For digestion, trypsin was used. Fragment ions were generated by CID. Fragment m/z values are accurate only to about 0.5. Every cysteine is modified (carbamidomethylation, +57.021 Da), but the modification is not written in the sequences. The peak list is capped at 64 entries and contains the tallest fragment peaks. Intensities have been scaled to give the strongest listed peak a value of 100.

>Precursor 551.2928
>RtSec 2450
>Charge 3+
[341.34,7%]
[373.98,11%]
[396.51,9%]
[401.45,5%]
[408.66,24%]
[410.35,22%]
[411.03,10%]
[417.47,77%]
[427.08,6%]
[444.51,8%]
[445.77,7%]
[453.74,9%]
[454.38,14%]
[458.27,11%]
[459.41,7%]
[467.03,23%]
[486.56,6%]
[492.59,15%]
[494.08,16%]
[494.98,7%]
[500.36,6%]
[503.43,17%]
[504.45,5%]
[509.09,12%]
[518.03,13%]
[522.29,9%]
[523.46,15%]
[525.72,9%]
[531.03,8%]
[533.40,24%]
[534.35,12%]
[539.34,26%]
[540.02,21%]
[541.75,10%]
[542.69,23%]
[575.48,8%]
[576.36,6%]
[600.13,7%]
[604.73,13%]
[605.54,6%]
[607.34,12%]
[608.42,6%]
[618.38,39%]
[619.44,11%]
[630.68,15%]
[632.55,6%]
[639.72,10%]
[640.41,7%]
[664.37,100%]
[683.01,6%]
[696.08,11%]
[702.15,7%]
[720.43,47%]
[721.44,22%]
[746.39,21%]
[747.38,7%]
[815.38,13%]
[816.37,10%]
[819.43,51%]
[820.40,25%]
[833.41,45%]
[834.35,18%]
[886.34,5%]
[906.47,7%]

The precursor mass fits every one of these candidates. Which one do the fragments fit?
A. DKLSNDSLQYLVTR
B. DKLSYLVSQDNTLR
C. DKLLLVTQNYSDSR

B, peptide DKLSYLVSQDNTLR.

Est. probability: 0.99
Marked peaks: y7^2 (417.47), b7 (819.43), b6 (720.43), y7 (833.41), y5 (618.38), b7 13C (820.40), y8^2 (467.03), b7^2 (410.35), b6 13C (721.44), y6 (746.39), y7 13C (834.35), y4 (503.43), y9^2 (523.46), b9^2 (518.03), b5 (607.34), y5 13C (619.44), b8^2 (453.74), b10^2 (575.48), b8 (906.47), y6 13C (747.38), b12^2 (683.01), b5 13C (608.42), b11^2 (632.55), y4 13C (504.45)